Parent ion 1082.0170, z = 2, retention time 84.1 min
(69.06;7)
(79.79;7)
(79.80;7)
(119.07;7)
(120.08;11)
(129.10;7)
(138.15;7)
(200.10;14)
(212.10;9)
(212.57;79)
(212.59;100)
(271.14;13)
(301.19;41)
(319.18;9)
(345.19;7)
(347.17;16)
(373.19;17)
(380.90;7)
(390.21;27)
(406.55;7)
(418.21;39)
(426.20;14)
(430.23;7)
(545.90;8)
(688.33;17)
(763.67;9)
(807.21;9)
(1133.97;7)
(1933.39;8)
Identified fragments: 301.19: y3 +PGK; 430.23: y4 +E; 200.10: b3 +AGA; 347.17: b4 +F; 418.21: b5 +A; 129.10: y1-18; 319.18: a4; 390.21: a5; 426.20: int. PNDV; 688.33: int. PNDVYV; 120.08: imm. F
Best hit: AGAFAPNDVYVPAGNTGMEPGK (60%)
Precursor neutral mass: 2162.019 Da

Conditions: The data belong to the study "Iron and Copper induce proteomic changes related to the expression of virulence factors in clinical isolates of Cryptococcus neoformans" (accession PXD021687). Material from Cryptococcus neoformans VNI was analysed. The sample: strain: clinical isolate 2807 (VNI); material: cytoplasmic protein extract of yeast cells; medium: minimal medium. Protein cleavage by trypsin. Instrument of acquisition: Q Exactive HF.